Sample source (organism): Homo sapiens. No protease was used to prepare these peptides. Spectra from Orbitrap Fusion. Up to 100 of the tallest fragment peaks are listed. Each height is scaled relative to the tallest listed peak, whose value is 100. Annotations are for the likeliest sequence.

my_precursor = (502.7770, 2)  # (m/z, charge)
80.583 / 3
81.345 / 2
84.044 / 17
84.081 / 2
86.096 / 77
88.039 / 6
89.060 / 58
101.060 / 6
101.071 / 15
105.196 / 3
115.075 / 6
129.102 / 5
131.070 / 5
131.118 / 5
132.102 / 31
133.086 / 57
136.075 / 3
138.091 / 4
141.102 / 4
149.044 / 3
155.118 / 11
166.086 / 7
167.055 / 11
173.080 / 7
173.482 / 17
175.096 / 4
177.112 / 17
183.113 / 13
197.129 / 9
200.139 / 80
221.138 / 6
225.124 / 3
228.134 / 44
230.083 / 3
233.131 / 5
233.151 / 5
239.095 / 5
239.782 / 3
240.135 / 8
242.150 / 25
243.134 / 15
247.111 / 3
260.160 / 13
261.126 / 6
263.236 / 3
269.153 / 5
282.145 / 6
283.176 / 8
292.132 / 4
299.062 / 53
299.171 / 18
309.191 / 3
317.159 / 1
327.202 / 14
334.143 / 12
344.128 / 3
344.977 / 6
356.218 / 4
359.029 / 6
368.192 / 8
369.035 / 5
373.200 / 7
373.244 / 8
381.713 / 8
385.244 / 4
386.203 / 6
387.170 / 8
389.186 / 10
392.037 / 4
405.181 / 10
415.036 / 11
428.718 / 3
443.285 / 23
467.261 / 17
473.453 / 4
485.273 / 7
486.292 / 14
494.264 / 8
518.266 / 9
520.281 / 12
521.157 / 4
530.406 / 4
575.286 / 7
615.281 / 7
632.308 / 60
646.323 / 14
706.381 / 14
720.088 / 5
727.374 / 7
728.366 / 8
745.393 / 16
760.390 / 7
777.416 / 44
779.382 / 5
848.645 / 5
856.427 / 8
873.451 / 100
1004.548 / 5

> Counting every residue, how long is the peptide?
Residue count: 9.

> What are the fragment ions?
imm Q-NH3	84.04
imm L/I	86.10
imm Q	101.07
y1	132.10
a2	200.14
b2	228.13
int(M[+15.9949]L-CO)	233.13
y2-H2O	242.15
y2-NH3	243.13
int(VM[+15.9949])	247.11
y2	260.16
int(M[+15.9949]L)	261.13
b3-NH3	282.15
b3	299.17
int(SVM[+15.9949])	334.14
y3-NH3	356.22
b4-H2O	368.19
y3	373.24
b4	386.20
int(M[+15.9949]LQ)	389.19
int(ASVM[+15.9949])	405.18
b5-H2O	467.26
b5	485.27
precursor-NH3^2	494.26
y4	520.28
b6-NH3	615.28
b6	632.31
y6	706.38
b7-H2O	727.37
b7-NH3	728.37
b7	745.39
y7-NH3	760.39
y7	777.42
b8-NH3	856.43
b8	873.45
precursor	1004.55

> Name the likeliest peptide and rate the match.
NLASVM[+15.9949]LQL - confident

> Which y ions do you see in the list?
y1, y2, y3, y4, y6 and y7.

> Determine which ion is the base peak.
The peak at m/z 873.451 comes from b8, that is, the first 8 residues (NLASVMLQ), charge 1+.